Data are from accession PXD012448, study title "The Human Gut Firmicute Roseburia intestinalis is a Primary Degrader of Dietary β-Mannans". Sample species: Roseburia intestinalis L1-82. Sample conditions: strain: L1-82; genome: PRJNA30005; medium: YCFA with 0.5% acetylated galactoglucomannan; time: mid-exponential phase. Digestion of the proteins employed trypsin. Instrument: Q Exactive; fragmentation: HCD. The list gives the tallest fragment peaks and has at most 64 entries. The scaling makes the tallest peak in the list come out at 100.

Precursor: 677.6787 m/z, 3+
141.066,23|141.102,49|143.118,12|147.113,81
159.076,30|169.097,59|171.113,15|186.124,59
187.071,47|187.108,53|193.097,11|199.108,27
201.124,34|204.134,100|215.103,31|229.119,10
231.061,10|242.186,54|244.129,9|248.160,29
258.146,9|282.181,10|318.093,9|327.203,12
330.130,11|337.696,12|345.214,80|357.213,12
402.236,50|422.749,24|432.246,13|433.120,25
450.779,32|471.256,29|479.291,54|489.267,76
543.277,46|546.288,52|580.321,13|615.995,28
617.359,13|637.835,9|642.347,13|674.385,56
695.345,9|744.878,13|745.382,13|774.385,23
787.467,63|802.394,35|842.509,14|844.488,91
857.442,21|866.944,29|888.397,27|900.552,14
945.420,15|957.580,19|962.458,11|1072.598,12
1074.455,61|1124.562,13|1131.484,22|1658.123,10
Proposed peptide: ADLKDVDDSDLGLK[+57.0215]GSPTK - 60% / ADLKDVDDSDLGLKGSPTK[+57.0215] - 15%
These differ only in where the modification sits.
Neutral mass: 2030.014 Da
Peak annotations for the first candidate:
141.066,23 (unassigned)|141.102,49 (unassigned)|143.118,12 (internal LG-CO)|147.113,81 (y1)
159.076,30 (a2)|169.097,59 (unassigned)|171.113,15 (internal LG)|186.124,59 (unassigned)
187.071,47 (b2)|187.108,53 (internal DV-CO)|193.097,11 (unassigned)|199.108,27 (internal PT)
201.124,34 (internal DL-CO)|204.134,100 (unassigned)|215.103,31 (internal DV)|229.119,10 (internal DL)
231.061,10 (internal DD)|242.186,54 (internal LK)|244.129,9 (internal KD)|248.160,29 (y2)
258.146,9 (unassigned)|282.181,10 (unassigned)|318.093,9 (internal DDS)|327.203,12 (y3-H2O)
330.130,11 (internal DVD)|337.696,12 (y6++)|345.214,80 (y3)|357.213,12 (internal DLK)
402.236,50 (unassigned)|422.749,24 (y8++)|432.246,13 (y4)|433.120,25 (internal DDSD)
450.779,32 (unassigned)|471.256,29 (y5-H2O)|479.291,54 (y9++)|489.267,76 (y5)
543.277,46 (b5)|546.288,52 (unassigned)|580.321,13 (y11++)|615.995,28 (unassigned)
617.359,13 (unassigned)|637.835,9 (y12++)|642.347,13 (b6)|674.385,56 (y6)
695.345,9 (y13++)|744.878,13 (y14++)|745.382,13 (y14++ iso1)|774.385,23 (unassigned)
787.467,63 (y7)|802.394,35 (y15++)|842.509,14 (unassigned)|844.488,91 (y8)
857.442,21 (y16-H2O++)|866.944,29 (unassigned)|888.397,27 (unassigned)|900.552,14 (unassigned)
945.420,15 (unassigned)|957.580,19 (y9)|962.458,11 (unassigned)|1072.598,12 (y10)
1074.455,61 (b10)|1124.562,13 (unassigned)|1131.484,22 (unassigned)|1658.123,10 (unassigned)